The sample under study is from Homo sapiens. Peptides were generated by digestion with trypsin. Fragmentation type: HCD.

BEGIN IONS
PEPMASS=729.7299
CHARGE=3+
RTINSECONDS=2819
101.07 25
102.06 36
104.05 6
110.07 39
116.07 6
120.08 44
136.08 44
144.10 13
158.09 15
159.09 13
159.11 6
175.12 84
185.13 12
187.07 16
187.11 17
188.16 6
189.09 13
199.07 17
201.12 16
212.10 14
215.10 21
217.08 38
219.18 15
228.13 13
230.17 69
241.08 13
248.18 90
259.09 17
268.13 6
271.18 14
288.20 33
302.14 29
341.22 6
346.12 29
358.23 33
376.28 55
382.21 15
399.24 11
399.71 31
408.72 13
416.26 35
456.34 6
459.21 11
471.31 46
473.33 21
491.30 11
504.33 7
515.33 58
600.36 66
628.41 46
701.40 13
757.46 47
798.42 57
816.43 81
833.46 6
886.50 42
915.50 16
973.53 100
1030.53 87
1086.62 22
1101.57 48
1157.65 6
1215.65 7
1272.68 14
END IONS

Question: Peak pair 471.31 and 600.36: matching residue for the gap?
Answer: The observed gap, 129.05, agrees with the residue mass of glutamate (E), 129.04.

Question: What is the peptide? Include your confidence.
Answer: (tmt)-QLEESVDALSEELVQLR
Certainty: 0.99

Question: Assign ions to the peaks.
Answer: {"175.12": "y1", "288.20": "y2", "416.26": "y3", "515.33": "y4", "628.41": "y5", "757.46": "y6", "886.50": "y7", "973.53": "y8", "1086.62": "y9", "1157.65": "y10", "1272.68": "y11", "358.23": "b1", "471.31": "b2", "600.36": "b3", "816.43": "b5", "915.50": "b6", "1030.53": "b7", "1101.57": "b8", "158.09": "y1-NH3", "271.18": "y2-NH3", "399.24": "y3-NH3", "798.42": "b5-H2O", "159.11": "int SV-CO", "185.13": "int AL", "187.07": "int DA", "187.11": "int SV", "189.09": "int ES-CO", "199.07": "int ES-H2O", "201.12": "int LS", "215.10": "int VD", "217.08": "int ES", "228.13": "int VQ", "241.08": "int EE-H2O", "259.09": "int EE", "302.14": "int SVD", "341.22": "int LVQ", "346.12": "int EES", "459.21": "int LEES", "101.07": "immonium Q", "102.06": "immonium E", "230.17": "tag ion"}

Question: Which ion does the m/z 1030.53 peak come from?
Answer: The annotation at m/z 1030.53 is b7, which stands for the first 7 residues (QLEESVD), charge 1+.